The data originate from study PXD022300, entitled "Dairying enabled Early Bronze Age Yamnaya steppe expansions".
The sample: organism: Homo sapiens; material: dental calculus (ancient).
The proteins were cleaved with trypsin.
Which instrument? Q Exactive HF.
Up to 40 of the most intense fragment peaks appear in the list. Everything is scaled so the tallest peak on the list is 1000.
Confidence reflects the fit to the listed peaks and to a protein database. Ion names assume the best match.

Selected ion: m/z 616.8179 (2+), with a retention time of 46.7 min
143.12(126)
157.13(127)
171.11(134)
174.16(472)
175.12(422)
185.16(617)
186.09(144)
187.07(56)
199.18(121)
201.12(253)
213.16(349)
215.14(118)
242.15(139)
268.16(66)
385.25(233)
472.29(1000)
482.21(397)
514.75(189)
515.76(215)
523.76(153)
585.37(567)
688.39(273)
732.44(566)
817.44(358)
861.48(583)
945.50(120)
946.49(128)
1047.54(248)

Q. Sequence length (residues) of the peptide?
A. Number of residues: 11.

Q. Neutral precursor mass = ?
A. Multiplying (m/z − 1.00728) by 2 gives a neutral mass of 1231.621 Da.

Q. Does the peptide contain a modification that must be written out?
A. The answer is no.

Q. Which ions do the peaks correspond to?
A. 175.12 = y1 | 385.25 = y3 | 472.29 = y4 | 585.37 = y5 | 732.44 = y6 | 861.48 = y7 | 1047.54 = y9 | 186.09 = b2 | 515.76 = y9-NH3++ | 187.07 = internal GE | 201.12 = internal IS

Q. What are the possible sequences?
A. ANGEEFISPLR
Probability: 99%
Next best: n/a

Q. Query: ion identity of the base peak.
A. At m/z 472.29 the ion is y4, which denotes the last 4 residues (SPLR), charge 1+.

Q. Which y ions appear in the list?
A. y1, y3, y4, y5, y6, y7 and y9.

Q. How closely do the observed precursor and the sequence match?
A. m/z (calc) = 616.8171; error = +1.3 ppm.